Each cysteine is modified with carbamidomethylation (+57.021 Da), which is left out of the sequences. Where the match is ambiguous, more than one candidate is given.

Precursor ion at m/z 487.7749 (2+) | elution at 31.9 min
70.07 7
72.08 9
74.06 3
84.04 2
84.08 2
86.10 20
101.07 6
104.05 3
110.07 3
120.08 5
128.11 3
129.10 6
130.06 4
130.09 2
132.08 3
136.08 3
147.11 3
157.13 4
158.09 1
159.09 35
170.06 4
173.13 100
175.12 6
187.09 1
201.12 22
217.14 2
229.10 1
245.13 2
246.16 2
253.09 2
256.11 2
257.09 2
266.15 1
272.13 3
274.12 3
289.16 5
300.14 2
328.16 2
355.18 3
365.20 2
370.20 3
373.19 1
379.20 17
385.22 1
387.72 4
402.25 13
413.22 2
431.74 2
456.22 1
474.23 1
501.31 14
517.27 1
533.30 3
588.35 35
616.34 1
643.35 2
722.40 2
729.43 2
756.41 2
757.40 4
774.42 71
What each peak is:
175.12  y1 +R
289.16  y2 +N
402.25  y3 +I
501.31  y4 +V
588.35  y5 +S
774.42  y6 +W
387.72  y6^2
201.12  b2 +TV
474.23  b4 +WS
158.09  y1-NH3
272.13  y2-NH3
385.22  y3-NH3
756.41  y6-H2O
757.40  y6-NH3
379.20  y6-NH3^2
456.22  b4-H2O
74.06  a1
173.13  a2
256.11  int. WS-H2O
274.12  int. WS
355.18  int. VWS-H2O
373.19  int. VWS
72.08  immonium V
86.10  immonium L/I
159.09  immonium W
Likeliest peptide: TVWSVINR
How sure: firm
Runners-up: -
Modified residues: none
Molecular formula: C44H71N13O12
Share of listed intensity explained: 79%
Backbone bonds with an ion: 6 of 7
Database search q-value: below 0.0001
From protein: Polypeptide N-acetylgalactosaminyltransferase (NEZAVI_LOCUS9430, A0A9P0HDS9)
Species: Nezara viridula

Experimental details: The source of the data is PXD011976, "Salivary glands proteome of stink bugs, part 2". The sample was sourced from Nezara viridula. Digest: trypsin. Mass spectrometer: Q Exactive Plus.